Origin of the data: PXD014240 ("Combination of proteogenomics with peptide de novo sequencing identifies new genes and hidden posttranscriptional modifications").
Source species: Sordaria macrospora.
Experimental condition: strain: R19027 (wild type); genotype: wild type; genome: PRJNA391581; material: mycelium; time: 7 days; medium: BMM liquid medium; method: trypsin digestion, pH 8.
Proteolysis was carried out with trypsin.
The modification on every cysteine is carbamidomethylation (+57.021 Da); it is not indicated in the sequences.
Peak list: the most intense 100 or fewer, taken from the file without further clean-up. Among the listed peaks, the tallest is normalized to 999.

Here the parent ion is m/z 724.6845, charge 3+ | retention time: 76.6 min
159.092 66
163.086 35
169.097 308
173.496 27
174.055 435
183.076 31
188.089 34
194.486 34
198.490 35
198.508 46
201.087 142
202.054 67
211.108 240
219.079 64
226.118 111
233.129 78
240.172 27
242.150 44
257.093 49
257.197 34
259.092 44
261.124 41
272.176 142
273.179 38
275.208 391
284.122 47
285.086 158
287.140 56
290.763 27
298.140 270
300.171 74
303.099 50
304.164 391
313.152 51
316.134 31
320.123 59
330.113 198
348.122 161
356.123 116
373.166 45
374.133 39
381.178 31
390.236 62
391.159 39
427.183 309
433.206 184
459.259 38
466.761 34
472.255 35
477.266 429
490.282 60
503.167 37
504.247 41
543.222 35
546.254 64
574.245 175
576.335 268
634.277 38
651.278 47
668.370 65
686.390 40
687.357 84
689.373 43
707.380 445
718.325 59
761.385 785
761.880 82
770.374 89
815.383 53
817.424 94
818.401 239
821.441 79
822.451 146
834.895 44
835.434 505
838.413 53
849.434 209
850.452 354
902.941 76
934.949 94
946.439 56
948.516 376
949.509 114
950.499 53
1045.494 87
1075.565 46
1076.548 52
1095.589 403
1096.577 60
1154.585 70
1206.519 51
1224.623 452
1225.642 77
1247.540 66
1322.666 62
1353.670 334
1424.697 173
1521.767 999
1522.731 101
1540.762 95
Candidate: LW[Trp->Kynurenin]EAM[Oxidation]PAEEFIQMVSDKK
Confidence: highly likely
Modified residues: oxidation to kynurenine on W2 and oxidation on M5; Calculated mass: 2171.0279 Da; Explained intensity: 65%; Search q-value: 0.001; Measured neutral mass: 2171.032 Da
Peak annotations:
159.092 imm(W)
169.097 PA internal
183.076 EA-18 internal
201.087 EA internal
219.079 AM[Oxidation] internal
242.150 IQ internal
257.197 y2-18
259.092 EE internal
275.208 y2
298.140 PAE internal
304.164 b2
316.134 AM[Oxidation]P internal
320.123 W[Trp->Kynurenin]E internal
330.113 EAM[Oxidation]-18 internal
348.122 EAM[Oxidation] internal
390.236 y3
391.159 W[Trp->Kynurenin]EA internal
427.183 PAEE internal
433.206 b3
459.259 y4-18
472.255 IQMV internal
477.266 y4
504.247 b4
576.335 y5
651.278 b5
689.373 y6-18
707.380 y6
761.385 y13^2+
817.424 y7-18
818.401 y7-17
834.895 y14^2+
835.434 y7
902.941 y16-64^2+
934.949 y16^2+
948.516 y8
1095.589 y9
1206.519 b10-18
1224.623 y10
1353.670 y11
1424.697 y12
1521.767 y13